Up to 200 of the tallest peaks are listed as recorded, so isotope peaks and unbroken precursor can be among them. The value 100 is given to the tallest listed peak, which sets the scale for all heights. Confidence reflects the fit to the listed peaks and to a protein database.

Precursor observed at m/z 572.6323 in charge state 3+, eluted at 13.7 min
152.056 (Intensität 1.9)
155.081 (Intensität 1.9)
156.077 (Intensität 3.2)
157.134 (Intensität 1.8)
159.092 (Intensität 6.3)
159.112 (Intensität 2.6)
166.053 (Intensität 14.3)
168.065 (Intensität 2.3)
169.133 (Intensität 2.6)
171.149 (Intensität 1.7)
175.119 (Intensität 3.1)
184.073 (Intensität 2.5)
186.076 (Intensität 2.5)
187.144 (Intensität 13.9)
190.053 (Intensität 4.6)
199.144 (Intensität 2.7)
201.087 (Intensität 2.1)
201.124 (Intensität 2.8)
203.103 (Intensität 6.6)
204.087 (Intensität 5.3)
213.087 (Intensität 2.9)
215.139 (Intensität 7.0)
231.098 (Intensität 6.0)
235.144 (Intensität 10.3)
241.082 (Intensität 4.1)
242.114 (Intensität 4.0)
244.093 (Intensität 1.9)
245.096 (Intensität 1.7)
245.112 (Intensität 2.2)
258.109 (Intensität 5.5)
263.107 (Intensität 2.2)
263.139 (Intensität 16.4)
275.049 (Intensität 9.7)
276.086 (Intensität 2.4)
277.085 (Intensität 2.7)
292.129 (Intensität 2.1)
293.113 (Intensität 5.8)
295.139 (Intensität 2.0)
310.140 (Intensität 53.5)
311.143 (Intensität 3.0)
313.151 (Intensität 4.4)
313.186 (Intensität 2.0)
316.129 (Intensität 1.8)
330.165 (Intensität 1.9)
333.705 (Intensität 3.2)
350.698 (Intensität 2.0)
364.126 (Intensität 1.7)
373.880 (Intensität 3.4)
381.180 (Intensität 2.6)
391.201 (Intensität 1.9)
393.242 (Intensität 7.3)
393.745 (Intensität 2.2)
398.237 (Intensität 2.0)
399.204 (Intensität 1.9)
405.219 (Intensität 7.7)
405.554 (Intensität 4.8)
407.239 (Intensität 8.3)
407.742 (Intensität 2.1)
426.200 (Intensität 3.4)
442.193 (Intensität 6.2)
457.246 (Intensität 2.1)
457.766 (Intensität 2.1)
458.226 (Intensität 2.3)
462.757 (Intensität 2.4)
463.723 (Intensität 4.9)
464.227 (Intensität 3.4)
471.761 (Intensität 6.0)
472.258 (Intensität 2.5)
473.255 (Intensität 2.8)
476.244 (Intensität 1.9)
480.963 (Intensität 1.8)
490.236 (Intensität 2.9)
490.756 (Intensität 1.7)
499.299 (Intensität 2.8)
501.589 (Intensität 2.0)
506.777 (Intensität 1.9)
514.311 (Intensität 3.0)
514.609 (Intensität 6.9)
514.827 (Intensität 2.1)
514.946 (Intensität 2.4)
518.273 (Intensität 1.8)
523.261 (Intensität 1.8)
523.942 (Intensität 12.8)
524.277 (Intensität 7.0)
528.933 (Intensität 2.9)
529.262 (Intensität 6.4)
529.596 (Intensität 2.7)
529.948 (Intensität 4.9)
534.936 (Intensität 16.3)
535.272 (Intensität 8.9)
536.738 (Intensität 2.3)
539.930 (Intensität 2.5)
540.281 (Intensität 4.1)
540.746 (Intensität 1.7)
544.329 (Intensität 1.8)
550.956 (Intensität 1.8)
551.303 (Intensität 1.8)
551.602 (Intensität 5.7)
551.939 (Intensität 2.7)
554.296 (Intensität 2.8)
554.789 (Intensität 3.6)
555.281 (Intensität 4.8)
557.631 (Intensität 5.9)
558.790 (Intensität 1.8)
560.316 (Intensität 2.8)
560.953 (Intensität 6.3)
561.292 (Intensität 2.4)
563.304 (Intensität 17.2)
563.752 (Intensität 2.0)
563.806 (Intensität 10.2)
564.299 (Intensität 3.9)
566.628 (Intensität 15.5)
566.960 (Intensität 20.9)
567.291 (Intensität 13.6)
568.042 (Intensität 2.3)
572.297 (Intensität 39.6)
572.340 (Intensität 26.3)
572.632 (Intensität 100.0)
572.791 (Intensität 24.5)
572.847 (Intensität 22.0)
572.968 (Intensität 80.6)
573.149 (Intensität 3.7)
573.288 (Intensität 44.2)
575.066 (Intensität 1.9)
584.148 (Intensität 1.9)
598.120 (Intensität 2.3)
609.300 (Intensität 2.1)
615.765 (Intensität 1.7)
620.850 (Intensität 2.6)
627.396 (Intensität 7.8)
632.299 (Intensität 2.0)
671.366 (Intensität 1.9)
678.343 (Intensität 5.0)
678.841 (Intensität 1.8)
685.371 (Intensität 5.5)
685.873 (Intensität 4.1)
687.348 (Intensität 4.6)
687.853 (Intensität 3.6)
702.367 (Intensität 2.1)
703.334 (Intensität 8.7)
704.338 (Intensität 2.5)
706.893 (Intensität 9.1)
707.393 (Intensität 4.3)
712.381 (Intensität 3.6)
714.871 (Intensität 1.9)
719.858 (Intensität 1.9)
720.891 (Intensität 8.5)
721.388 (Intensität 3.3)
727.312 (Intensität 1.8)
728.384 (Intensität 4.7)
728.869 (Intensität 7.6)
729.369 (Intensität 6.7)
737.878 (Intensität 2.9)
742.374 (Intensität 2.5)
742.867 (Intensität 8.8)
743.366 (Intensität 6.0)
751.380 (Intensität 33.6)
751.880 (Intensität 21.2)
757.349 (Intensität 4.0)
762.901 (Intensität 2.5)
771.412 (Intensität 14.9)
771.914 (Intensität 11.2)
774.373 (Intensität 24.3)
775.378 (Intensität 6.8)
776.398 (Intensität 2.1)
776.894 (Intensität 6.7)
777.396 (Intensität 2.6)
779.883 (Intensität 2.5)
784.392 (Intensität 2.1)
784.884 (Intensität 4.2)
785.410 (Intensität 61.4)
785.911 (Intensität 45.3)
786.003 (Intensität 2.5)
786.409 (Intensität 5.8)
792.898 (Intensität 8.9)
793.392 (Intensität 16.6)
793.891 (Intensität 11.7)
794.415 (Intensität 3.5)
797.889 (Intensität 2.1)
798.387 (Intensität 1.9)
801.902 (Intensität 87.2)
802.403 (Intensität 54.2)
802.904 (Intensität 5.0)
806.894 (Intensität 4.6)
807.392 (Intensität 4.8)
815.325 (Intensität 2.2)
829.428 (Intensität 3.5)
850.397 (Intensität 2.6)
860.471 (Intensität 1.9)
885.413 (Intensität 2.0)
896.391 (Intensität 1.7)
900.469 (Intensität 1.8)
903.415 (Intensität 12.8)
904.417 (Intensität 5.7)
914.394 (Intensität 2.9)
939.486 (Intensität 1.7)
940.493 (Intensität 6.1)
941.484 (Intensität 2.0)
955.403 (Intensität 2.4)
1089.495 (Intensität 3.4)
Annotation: [(159.092, "imm. W"), (187.144, "a2"), (201.087, "internal-EA"), (215.139, "b2"), (258.109, "y2-H2O"), (316.129, "internal-WE"), (398.237, "b6-H2O 2+"), (407.239, "b6 2+"), (407.742, "b6 2+ 13C"), (462.757, "b7-H2O 2+"), (471.761, "b7 2+"), (472.258, "b7 2+ 13C"), (499.299, "b4"), (514.311, "internal-TQRK"), (534.936, "y13 3+"), (535.272, "y13 3+ 13C"), (536.738, "y9-NH3 2+"), (566.628, "p-H2O 3+"), (566.960, "p-NH3 3+"), (567.291, "p-NH3 3+ 13C"), (572.632, "p 3+"), (572.968, "p 3+ 13C"), (609.300, "y10 2+"), (620.850, "b10 2+"), (627.396, "b5"), (632.299, "y5"), (678.343, "y11-H2O 2+"), (678.841, "y11-H2O 2+ 13C"), (685.371, "b11 2+"), (685.873, "b11 2+ 13C"), (687.348, "y11 2+"), (687.853, "y11 2+ 13C"), (703.334, "y6"), (704.338, "y6 13C"), (712.381, "b12-NH3 2+"), (720.891, "b12 2+"), (721.388, "b12 2+ 13C"), (742.374, "y12-H2O 2+"), (742.867, "y12-NH3 2+"), (743.366, "y12-NH3 2+ 13C"), (751.380, "y12 2+"), (751.880, "y12 2+ 13C"), (757.349, "y7-NH3"), (774.373, "y7"), (775.378, "y7 13C"), (776.398, "b13-H2O 2+"), (776.894, "b13-NH3 2+"), (777.396, "b13-NH3 2+ 13C"), (785.410, "b13 2+"), (785.911, "b13 2+ 13C"), (786.409, "b13 2+ 13C2"), (792.898, "y13-H2O 2+"), (793.392, "y13-NH3 2+"), (793.891, "y13-NH3 2+ 13C"), (801.902, "y13 2+"), (802.403, "y13 2+ 13C"), (802.904, "y13 2+ 13C2"), (885.413, "y8-H2O"), (903.415, "y8"), (904.417, "y8 13C"), (1089.495, "y9")]
Sequences that fit:
1) ITQRKWEAAREAEQ (almost certain)
Molecular formula: C73H118N24O24
Theoretical neutral mass: 1714.8751 Da
Precursor error: -0.0 ppm
Matched intensity: 53%
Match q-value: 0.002
Protein: HLA class I histocompatibility antigen, B alpha chain (HLA-B, P01889)
Position in protein: 166-179
Order not shown by the fragments: none

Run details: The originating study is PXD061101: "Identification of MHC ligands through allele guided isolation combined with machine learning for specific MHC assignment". Species sampled: Homo sapiens. Sample details: strain: LP-1; material: cell line MHC class I immunopeptides; extract: 50% acetonitrile C18 elution. There was no protease digestion in this experiment. The fragmentation method was HCD, and the measurements were made on Q Exactive.